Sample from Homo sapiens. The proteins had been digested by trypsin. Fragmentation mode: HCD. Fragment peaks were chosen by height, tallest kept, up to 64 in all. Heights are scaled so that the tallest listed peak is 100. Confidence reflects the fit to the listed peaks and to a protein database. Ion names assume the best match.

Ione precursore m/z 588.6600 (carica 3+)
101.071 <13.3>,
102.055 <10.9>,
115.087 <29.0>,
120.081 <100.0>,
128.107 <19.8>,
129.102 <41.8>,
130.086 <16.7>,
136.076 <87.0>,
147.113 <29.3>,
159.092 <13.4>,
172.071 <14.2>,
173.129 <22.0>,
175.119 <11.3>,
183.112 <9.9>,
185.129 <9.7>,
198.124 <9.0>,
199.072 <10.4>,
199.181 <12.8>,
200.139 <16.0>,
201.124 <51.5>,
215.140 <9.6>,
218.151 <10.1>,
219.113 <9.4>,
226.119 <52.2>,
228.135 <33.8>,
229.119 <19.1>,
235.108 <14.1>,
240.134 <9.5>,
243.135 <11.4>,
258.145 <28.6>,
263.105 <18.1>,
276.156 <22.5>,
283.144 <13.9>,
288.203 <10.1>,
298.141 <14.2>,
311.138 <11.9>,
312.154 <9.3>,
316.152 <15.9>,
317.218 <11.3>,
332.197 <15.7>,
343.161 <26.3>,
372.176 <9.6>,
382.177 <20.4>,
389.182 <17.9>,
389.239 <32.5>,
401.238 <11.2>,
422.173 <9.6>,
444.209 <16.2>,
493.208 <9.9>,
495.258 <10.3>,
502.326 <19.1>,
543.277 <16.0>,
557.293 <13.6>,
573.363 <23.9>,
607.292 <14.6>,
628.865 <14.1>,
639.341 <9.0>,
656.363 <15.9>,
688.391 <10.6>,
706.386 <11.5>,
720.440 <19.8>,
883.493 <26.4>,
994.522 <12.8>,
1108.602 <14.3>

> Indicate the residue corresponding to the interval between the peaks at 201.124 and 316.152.
The spacing of 115.028 matches aspartate (D), whose residue mass is 115.027.

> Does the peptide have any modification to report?
None to report.

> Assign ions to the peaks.
147.11 -> y1, 276.16 -> y2, 389.24 -> y3, 502.33 -> y4, 573.36 -> y5, 720.44 -> y6, 883.49 -> y7, 1108.60 -> y9, 201.12 -> b2, 316.15 -> b3, 543.28 -> b5, 656.36 -> b6, 129.10 -> y1-18, 130.09 -> y1-17, 258.15 -> y2-18, 994.52 -> y8-17, 183.11 -> b2-18, 298.14 -> b3-18, 639.34 -> b6-17, 173.13 -> a2, 185.13 -> int. AI, 198.12 -> int. PQ-28, 200.14 -> int. IN-28, 215.14 -> int. IE-28, 219.11 -> int. FA, 226.12 -> int. PQ, 228.14 -> int. IN, 229.12 -> int. DI, 243.14 -> int. IE, 283.14 -> int. YF-28, 311.14 -> int. YF, 332.20 -> int. FAI, 343.16 -> int. DIN, 382.18 -> int. YFA, 389.18 -> int. PQY, 444.21 -> int. TDIN, 495.26 -> int. YFAI, 607.29 -> int. PQYFA, 101.07 -> imm Q, 102.06 -> imm E, 120.08 -> imm F, 136.08 -> imm Y

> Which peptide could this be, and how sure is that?
VTDINLPQYFAIIEK (0.99)

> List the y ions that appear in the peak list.
y1, y2, y3, y4, y5, y6, y7 and y9.

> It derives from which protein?
Coiled-coil domain-containing protein 63 (CCDC63, Q8NA47), residues 438 to 452.